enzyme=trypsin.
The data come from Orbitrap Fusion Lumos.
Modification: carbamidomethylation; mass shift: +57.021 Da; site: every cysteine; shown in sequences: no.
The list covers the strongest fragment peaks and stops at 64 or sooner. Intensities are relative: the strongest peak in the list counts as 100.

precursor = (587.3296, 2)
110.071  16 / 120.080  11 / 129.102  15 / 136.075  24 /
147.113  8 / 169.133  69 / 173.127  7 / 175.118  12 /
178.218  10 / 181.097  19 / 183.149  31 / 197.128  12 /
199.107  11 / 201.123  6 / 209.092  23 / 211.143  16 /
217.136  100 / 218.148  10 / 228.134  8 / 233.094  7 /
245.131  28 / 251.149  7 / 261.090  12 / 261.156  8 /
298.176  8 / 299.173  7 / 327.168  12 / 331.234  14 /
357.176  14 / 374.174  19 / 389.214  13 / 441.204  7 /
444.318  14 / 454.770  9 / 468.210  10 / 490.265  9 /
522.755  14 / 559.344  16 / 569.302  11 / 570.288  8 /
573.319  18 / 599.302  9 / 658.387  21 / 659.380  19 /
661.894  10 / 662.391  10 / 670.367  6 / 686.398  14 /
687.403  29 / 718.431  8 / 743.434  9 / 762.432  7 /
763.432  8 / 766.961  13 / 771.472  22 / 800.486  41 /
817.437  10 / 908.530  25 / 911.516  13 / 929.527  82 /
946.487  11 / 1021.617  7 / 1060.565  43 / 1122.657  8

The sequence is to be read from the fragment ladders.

The precursor appears at m/z 587.3296 with charge 2+; its neutral mass is 1172.645 Da.

For the y series, read from the C-terminus and start from water plus a proton (19.018):
y1 147.113: +128.095 = K
y2 218.148: +71.035 = A
y3 331.234: +113.086 = L/I
y4 444.318: +113.084 = L/I
y5 559.344: +115.026 = D
y6 687.403: +128.059 = Q
y7 800.486: +113.083 = L/I
y8 929.527: +129.041 = E
y9 1060.565: +131.038 = M
Step from the final y ion to the whole peptide (MH+): 113.09 = L/I

The b ions, taken from the N-terminus, build up from a proton (1.007):
b2 245.131: +244.124 = a gap, perhaps F + P, or L/I + M
b3 374.174: +129.043 = E

Peptide match IMELQDILAK; calc. mass 1172.647 Da. Telling L from I takes more than these masses.

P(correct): 99%
Matched peaks: 129.102 [y1-H2O] | 147.113 [y1] | 201.123 [y2-NH3] | 217.136 [a2] | 218.148 [y2] | 245.131 [b2] | 331.234 [y3] | 357.176 [int(LQD)] | 374.174 [b3] | 444.318 [y4] | 559.344 [y5] | 687.403 [y6] | 800.486 [y7] | 911.516 [y8-H2O] | 929.527 [y8] | 1060.565 [y9]
Probably co-isolated: EPPLSLTIHLTSPVVR/3 at m/z 587.01, with 175.118 [y1] | 658.387 [y6] | 771.472 [y7] | 908.530 [y8] | 1021.617 [y9] | 1122.657 [y10]